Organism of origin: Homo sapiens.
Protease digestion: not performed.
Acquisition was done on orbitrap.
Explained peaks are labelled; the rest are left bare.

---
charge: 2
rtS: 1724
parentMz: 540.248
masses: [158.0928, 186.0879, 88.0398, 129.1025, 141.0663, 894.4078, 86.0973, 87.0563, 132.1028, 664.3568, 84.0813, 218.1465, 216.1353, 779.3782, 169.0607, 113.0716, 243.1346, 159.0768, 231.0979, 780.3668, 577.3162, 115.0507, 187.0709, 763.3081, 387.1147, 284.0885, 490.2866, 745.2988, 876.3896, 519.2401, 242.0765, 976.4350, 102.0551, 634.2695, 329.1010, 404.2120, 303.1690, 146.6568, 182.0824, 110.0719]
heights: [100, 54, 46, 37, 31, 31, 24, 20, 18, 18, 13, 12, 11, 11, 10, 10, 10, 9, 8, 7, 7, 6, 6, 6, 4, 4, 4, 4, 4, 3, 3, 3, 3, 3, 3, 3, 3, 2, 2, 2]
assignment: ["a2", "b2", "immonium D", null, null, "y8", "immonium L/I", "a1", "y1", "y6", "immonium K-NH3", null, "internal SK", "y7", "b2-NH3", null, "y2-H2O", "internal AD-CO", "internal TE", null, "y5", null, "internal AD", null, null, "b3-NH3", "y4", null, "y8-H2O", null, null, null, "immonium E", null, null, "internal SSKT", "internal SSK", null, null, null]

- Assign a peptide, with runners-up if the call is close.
  NADDSSKTEL 99%

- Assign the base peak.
  m/z 158.0928 is assigned as a2, that is, the first 2 residues (NA), charge 1+, minus CO.